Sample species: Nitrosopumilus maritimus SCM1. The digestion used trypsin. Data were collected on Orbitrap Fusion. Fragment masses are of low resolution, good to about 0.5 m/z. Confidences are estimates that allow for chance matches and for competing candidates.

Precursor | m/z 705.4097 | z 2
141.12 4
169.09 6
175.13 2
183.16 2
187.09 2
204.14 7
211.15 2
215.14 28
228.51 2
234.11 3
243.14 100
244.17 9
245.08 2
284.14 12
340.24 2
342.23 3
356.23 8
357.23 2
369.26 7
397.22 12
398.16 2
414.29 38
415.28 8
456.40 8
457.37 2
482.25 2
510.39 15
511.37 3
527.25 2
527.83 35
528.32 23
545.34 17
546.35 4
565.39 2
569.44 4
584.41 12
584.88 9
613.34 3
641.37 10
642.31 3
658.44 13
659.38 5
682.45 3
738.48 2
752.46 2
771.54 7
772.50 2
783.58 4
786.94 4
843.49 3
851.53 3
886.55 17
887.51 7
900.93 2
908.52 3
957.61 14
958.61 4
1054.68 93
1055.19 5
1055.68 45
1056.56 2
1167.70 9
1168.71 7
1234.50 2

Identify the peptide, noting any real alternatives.
IEIPADIIMPIGK (high)

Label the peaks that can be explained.
- 187.09: y(2)-NH3
- 204.14: y(2)
- 215.14: a(2)
- 243.14: b(2)
- 356.23: b(3)
- 357.23: b(3) iso1
- 397.22: y(4)-NH3
- 398.16: y(4)-NH3 iso1
- 414.29: y(4)
- 415.28: y(4) iso1
- 527.83: y(10)²⁺
- 545.34: y(5)
- 546.35: y(5) iso1
- 584.41: y(11)²⁺
- 641.37: y(6)-NH3
- 642.31: y(6)-NH3 iso1
- 658.44: y(6)
- 659.38: y(6) iso1
- 752.46: b(7)
- 771.54: y(7)
- 772.50: y(7) iso1
- 886.55: y(8)
- 887.51: y(8) iso1
- 957.61: y(9)
- 958.61: y(9) iso1
- 1054.68: y(10)
- 1167.70: y(11)
- 1168.71: y(11) iso1

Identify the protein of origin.
Small ribosomal subunit protein eS4 (rps4e, A9A5I3), residues 218 to 230.

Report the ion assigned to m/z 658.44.
m/z 658.44 = y(6); the last 6 residues (IMPIGK), charge 1+.

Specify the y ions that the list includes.
y2, y4, y5, y6, y7, y8, y9, y10 and y11.

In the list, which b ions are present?
b2, b3 and b7.